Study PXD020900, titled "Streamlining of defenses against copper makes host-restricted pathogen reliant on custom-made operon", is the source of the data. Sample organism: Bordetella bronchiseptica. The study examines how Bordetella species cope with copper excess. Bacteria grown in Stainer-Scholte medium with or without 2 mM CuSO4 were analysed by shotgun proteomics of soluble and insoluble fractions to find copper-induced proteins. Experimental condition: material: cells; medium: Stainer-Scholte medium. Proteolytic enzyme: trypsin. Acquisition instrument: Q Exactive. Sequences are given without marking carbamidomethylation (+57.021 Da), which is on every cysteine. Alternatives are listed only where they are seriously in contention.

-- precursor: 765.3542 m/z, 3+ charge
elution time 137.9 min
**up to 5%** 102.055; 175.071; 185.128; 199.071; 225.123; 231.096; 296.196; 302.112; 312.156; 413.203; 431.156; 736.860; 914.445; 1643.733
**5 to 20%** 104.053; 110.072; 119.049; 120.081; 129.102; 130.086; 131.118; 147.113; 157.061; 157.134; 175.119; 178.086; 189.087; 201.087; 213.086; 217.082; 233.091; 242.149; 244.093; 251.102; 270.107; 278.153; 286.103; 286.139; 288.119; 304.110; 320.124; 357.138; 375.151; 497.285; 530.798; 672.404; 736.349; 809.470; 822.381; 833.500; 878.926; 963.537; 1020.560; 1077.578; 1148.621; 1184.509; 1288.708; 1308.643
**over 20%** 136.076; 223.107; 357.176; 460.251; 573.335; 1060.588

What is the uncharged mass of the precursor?
2293.041 Da = 3 × (m/z − 1.00728).

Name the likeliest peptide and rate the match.
YSSEALGDYCAGPNHVLPTSR
Confidence in the match: almost certain
Other candidates: none

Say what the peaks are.
imm(E) 102.055, imm(H) 110.072, imm(Y) 136.076, int. SS-H2O 157.061, int. AL-CO 157.134, int. SS 175.071, y_1+ 175.119, int. AL 185.128, int. TS 189.087, int. SE-H2O 199.071, int. EA 201.087, int. SE 217.082, a_2+ 223.107, b_2-H2O+ 233.091, b_2+ 251.102, int. SEA-H2O 270.107, int. LGD 286.139, int. SEA 288.119, b_3-H2O+ 320.124, int. SSEA 375.151, y_4+ 460.251, y_5+ 573.335, y_6+ 672.404, y_7+ 809.470, y_15++ 822.381, y_16++ 878.926, y_17++ 914.445, y_9+ 1020.560, y_10+ 1077.578, y_11+ 1148.621, y_12+ 1308.643
Probable second peptide in the scan: LQDLPPAAQVPGPAR/2 at m/z 765.42, with b_2+ 242.149, b_3+ 357.176, y_5+ 497.285, y_10+ 963.537, y_11+ 1060.588